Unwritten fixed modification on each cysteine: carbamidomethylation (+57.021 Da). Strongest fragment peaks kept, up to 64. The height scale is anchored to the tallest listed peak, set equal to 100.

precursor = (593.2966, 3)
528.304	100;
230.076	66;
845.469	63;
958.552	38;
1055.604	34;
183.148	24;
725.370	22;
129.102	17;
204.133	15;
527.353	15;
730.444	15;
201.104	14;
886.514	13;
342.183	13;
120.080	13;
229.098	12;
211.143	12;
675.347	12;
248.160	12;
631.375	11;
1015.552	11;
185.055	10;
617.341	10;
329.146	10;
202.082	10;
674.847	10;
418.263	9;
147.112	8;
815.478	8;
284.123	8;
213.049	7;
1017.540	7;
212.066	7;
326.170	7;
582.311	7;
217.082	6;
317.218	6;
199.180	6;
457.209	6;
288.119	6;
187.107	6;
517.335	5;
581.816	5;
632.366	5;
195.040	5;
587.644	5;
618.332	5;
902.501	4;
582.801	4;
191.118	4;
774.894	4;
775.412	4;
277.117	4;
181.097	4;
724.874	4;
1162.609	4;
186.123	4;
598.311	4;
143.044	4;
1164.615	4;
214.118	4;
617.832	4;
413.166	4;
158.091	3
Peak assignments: none
Possible identities: unidentified
Measured neutral mass: 1776.868 Da

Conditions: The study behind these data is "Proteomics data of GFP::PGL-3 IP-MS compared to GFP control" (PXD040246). Taxonomy: Caenorhabditis elegans. Sample details: material: embryos; treatment: heat stress (26 °C); extract: GFP-Trap immunoprecipitation. Digestion protease: trypsin. Mass spectrometer Orbitrap Exploris 480, fragmentation HCD.